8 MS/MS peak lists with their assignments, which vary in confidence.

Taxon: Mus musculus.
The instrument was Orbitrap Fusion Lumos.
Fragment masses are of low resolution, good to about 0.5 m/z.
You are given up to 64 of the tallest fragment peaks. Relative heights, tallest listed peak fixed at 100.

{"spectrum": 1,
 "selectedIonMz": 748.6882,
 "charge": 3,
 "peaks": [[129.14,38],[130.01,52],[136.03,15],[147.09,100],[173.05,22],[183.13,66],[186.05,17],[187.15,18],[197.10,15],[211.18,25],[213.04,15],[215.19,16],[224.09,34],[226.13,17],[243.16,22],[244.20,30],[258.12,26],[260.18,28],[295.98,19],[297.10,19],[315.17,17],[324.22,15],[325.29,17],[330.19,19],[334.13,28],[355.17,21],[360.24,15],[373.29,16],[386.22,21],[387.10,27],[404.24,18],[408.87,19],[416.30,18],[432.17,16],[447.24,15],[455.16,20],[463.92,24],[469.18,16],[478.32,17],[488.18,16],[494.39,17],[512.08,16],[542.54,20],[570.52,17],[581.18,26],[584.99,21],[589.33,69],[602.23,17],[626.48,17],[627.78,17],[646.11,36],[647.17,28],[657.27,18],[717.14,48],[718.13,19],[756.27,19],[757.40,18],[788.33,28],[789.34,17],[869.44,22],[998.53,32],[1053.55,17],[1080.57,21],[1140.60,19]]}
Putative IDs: no confident match

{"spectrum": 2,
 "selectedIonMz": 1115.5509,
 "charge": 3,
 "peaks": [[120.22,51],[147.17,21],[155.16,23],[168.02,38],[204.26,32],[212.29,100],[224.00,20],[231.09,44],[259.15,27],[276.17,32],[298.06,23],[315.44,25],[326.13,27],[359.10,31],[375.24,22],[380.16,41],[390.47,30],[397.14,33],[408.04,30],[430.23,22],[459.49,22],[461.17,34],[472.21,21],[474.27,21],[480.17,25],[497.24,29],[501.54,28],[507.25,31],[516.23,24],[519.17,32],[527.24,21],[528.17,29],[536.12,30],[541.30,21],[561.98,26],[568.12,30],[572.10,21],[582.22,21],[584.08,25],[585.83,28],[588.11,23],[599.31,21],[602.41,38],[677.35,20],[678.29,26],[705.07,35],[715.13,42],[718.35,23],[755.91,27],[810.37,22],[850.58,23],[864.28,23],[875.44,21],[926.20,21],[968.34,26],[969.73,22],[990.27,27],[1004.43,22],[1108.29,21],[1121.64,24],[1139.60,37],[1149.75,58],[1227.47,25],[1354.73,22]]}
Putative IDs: no confident match

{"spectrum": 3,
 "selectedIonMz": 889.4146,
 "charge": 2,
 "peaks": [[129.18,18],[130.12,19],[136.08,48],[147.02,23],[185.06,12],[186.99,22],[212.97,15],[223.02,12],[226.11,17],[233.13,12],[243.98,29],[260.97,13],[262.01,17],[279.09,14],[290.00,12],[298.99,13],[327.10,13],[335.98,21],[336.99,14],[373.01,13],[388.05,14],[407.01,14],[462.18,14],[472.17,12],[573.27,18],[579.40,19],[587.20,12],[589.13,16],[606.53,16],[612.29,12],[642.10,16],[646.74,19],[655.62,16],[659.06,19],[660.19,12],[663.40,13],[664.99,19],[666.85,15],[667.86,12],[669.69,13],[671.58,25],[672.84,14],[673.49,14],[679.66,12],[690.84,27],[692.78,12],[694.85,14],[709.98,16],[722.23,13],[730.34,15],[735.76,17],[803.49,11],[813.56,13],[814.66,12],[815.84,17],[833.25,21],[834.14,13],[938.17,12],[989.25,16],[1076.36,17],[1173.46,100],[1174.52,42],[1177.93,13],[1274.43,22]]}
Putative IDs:
* T(+79.97)PGLSADKNFYLEDK (confidence 0.95)
Modified residues: phosphorylation on T1
Chemical formula: C76H117N18O29P
Theoretical neutral mass: 1776.7971 Da
Explained intensity: 22%
Bond coverage: 6 of 14
Source protein: Deoxynucleotidyltransferase terminal-interacting protein 2 (Dnttip2, Q8R2M2)
Fragment annotation:
  136.08 Imm-Y
  147.02 y1+
  1274.43 b11+
  833.25 b8-NH3+
  335.98 b3+
  262.01 y2+
  589.13 b6-H2O+
  709.98 b13-H3PO4++
  279.09 b2+
  260.97 b2-H2O+
  834.14 b8-NH3+ isotope
  722.23 b7+
  373.01 y3-H2O+

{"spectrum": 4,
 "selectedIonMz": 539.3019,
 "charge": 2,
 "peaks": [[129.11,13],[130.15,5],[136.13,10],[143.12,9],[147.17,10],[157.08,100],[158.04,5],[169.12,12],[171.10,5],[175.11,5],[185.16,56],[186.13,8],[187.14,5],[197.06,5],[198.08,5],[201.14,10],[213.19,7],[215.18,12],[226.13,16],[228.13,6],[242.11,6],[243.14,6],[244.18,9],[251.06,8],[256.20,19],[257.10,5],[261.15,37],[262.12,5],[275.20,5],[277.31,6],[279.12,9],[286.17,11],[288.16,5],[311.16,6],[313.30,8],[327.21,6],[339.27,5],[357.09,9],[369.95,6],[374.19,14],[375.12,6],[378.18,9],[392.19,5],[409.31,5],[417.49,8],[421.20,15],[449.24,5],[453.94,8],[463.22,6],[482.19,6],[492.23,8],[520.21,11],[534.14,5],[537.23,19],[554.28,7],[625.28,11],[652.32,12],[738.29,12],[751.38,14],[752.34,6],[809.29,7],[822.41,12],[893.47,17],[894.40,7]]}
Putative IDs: none found

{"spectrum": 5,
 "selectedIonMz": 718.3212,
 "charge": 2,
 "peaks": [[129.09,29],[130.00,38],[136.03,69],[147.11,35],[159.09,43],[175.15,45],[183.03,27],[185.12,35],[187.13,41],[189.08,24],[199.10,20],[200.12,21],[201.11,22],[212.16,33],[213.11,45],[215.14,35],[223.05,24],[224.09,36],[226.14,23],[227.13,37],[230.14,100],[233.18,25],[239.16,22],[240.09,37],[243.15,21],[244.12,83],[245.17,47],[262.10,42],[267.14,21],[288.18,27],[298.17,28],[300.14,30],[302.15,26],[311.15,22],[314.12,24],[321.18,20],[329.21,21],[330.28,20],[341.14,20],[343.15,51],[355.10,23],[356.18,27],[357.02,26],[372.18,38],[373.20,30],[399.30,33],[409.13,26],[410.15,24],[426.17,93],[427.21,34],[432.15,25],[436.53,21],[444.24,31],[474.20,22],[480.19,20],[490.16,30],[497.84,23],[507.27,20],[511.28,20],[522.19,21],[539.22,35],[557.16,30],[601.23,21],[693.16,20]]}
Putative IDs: none found

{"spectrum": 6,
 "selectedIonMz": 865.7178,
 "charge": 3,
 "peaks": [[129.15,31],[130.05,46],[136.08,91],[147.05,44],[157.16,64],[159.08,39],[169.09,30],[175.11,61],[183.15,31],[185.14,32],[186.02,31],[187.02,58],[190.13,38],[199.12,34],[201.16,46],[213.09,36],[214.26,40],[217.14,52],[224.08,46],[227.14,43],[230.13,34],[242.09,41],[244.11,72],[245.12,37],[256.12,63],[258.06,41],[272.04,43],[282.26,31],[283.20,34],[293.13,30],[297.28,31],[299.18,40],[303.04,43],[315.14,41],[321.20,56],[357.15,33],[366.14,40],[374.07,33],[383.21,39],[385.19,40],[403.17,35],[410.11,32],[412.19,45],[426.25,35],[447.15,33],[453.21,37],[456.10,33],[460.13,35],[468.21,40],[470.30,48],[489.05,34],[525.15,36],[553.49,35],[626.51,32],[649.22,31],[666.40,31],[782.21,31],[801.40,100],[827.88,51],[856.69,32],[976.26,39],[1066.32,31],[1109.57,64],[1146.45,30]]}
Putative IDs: unknown

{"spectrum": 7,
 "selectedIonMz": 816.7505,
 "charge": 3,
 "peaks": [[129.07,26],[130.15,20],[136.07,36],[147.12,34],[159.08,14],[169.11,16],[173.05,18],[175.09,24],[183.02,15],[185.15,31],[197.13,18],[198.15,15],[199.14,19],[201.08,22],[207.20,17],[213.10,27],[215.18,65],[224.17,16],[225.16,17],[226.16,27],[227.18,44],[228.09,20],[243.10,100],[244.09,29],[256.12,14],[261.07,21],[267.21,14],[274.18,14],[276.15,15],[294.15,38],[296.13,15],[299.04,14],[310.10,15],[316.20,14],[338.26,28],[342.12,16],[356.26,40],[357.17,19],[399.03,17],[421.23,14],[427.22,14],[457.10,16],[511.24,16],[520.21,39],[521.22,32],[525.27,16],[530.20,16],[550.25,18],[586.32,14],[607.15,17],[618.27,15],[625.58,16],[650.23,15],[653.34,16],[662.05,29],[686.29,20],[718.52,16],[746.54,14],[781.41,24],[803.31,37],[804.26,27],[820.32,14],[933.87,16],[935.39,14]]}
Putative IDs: unidentified

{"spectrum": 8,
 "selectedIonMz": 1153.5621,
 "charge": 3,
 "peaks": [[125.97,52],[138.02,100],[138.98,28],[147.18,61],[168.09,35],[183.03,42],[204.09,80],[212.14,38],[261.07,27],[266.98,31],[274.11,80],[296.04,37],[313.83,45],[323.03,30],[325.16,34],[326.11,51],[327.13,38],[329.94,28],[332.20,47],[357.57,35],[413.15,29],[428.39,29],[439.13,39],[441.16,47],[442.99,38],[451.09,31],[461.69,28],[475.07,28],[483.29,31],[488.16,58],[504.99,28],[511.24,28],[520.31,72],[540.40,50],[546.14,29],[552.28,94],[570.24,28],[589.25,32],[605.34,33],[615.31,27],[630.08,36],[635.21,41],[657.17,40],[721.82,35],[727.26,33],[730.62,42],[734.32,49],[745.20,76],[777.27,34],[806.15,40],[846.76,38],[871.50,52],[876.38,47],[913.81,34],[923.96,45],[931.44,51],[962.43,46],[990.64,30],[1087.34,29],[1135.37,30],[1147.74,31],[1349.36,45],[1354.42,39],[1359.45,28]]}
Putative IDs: unassigned